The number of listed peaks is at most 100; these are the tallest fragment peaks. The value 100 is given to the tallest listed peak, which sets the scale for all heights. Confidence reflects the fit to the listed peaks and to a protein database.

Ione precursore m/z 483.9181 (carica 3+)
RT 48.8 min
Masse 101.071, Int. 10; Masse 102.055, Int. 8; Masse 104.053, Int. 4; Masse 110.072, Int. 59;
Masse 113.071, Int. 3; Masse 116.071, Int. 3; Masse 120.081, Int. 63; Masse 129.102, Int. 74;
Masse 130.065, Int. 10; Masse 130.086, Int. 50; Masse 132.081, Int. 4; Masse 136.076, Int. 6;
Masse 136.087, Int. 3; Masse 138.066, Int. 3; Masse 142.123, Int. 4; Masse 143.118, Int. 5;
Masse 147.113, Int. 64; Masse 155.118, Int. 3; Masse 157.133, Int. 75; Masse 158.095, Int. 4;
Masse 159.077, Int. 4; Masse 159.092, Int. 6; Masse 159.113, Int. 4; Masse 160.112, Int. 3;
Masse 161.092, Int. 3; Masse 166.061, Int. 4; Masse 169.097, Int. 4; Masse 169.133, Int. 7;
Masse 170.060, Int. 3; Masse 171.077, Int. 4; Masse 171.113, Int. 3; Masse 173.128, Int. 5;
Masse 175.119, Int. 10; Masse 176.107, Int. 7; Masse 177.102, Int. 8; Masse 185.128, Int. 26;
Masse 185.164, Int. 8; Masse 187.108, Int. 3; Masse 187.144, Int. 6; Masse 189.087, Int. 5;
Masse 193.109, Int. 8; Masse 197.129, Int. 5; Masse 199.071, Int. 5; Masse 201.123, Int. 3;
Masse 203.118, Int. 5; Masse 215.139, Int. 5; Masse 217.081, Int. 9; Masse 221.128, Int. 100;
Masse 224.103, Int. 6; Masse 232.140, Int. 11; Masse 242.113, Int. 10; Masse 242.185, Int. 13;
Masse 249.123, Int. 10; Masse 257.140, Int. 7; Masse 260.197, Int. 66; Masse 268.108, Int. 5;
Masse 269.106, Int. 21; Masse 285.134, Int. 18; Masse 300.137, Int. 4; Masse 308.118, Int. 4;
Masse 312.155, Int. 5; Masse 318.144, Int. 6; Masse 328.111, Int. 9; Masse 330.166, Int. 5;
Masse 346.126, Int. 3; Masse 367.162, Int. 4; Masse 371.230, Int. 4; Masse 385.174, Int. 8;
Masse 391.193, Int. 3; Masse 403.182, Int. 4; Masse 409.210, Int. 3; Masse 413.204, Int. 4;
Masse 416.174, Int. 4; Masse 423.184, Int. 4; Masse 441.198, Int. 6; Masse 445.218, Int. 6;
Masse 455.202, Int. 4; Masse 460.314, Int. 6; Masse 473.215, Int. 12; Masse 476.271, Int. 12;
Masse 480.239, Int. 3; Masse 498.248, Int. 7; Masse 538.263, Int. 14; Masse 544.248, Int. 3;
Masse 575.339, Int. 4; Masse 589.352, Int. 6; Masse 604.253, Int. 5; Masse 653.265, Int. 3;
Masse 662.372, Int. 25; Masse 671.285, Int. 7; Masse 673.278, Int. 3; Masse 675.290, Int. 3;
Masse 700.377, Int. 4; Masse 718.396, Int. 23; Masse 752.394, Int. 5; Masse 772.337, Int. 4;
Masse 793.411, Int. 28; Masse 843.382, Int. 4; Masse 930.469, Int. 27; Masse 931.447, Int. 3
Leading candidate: IASTFHMSVSELK - almost certain, 99%
Modifications: none; Theoretical neutral mass: 1448.7334 Da; Precursor mass error: -0.6 ppm; Matched intensity: 70%; Cleavages seen: 8 of 12; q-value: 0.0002; Protein match: Putative endopeptidase lytE (BG04_2126, A0A0B6AM27); Residues: 174-186; Species: Priestia megaterium; Neutral mass: 1448.732 Da
Fragment matches:
mz,ion
147.113,y1
260.197,y2
476.271,y4
575.339,y5
662.372,y6
793.411,y7
930.469,y8
185.128,b2
129.102,y1-H2O
130.086,y1-NH3
242.185,y2-H2O
371.230,y3-H2O
157.133,a2
159.077,int(AS)
159.113,int(SV-CO)
161.092,int(ST-CO)
169.097,int(SV-H2O)
171.077,int(ST-H2O)
187.108,int(SV)
189.087,int(ST)
199.071,int(SE-H2O)
217.081,int(SE)
221.128,int(TF-CO)
249.123,int(TF)
257.140,int(FH-CO)
269.106,int(HM)
285.134,int(FH)
312.155,int(SEL-H2O)
330.166,int(SEL)
403.182,int(SVSE)
416.174,int(FHM)
473.215,int(STFH)
102.055,immonium E
104.053,immonium M
110.072,immonium H
120.081,immonium F

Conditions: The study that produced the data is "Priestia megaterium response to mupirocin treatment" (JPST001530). The biological source of the sample is Priestia megaterium NBRC 15308 = ATCC 14581. Sample conditions: strain: NBRC 15308 (ATCC 14581). Protein cleavage by trypsin. Acquisition was done on Q Exactive.